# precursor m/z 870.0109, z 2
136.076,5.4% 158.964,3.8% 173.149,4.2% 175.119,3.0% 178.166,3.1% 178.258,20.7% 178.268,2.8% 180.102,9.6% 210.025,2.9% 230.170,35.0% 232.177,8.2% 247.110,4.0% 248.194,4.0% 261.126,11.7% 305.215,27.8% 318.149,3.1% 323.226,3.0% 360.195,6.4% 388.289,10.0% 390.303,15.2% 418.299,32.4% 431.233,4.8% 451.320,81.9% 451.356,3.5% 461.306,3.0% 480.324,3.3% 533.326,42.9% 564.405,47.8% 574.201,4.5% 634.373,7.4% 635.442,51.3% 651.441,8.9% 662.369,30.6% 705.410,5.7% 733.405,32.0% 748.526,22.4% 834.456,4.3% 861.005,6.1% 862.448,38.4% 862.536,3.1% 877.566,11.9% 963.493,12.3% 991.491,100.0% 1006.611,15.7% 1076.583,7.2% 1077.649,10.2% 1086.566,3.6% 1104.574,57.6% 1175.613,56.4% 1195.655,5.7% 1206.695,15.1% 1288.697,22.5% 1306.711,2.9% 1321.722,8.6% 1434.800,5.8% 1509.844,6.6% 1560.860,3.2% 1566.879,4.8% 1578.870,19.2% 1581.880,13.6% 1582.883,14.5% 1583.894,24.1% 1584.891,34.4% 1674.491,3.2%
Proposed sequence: [TMTpro]-LDEAEQ[Deamidated]LALK[TMTpro]
P(correct): 50%
Other candidates: [TMTpro]-LDEAEQ[Deamidated]IALK[TMTpro] (50%)
These differ only by I and L, which have the same mass.
Measured neutral mass: 1738.007 Da
Peak identities (first sequence):
ion	m/z
cleaved tag	305.215
a1	390.303
b1	418.299
y1	451.320
b2	533.326
y2	564.405
a3	634.373
y3	635.442
b3	662.369
a4	705.410
b4	733.405
y4	748.526
a5	834.456
parent-H2O(2+)	861.005
b5	862.448
y5	877.566
a6	963.493
b6	991.491
y6	1006.611
a7	1076.583
y7	1077.649
b7-H2O	1086.566
b7	1104.574
b8	1175.613
y8	1206.695
b9	1288.697
y9	1321.722

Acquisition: The sample was sourced from Mus musculus. Recorded for this sample: material: heart. Digested with trypsin. Instrument: Orbitrap Fusion Lumos (fragmentation by HCD).